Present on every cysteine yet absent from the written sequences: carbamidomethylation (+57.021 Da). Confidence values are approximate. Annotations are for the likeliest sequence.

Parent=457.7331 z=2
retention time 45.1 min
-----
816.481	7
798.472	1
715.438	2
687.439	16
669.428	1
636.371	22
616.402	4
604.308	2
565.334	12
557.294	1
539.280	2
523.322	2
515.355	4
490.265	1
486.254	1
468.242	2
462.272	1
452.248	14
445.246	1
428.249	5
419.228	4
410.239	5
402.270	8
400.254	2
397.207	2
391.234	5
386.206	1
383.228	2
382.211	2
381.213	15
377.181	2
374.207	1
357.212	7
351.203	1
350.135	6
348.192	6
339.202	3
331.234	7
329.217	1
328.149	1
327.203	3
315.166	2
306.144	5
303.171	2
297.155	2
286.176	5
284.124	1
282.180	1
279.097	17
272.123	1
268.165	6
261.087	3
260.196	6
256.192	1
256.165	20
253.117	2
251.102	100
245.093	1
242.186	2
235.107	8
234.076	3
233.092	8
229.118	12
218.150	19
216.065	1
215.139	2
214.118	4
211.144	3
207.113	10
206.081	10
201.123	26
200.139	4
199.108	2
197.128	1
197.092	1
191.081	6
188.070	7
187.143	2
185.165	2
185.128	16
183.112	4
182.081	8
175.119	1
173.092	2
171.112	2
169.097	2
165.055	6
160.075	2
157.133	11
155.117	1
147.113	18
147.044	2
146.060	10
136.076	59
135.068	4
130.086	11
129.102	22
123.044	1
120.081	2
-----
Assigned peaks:
y(1) +K: 147.113
y(2) +A: 218.150
y(3) +Y: 381.213
y(4) +A: 452.248
y(5) +L: 565.334
y(6) +A: 636.371
b(2) +DY: 279.097
b(3) +A: 350.135
y(1)-H2O: 129.102
y(1)-NH3: 130.086
y(2)-H2O: 200.139
y(2)-NH3: 201.123
b(2)-H2O: 261.087
a(2): 251.102
int. AL-CO: 157.133
int. AL: 185.128
int. YA-CO: 207.113
int. YA: 235.107
int. ALA: 256.165
int. AYA: 306.144
int. YAL: 348.192
int. YALA: 419.228
Imm-Y: 136.076
Plausible peptides:
#1 DYALAYAK: firm
Precursor error: -3.2 ppm
Matched intensity: 63%
Bond coverage: 6 of 7
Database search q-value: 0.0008
Neutral mass: 913.452 Da
Order taken from the database: D1-Y2

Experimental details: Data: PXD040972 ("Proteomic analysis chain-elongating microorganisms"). Experimental condition: organism: Clostridium kluyveri-dominated enrichment culture; material: cell pellet; medium: mineral medium. Enzymatic digestion was performed using trypsin. Mass spectrometer: Q Exactive. Fragmentation method: HCD.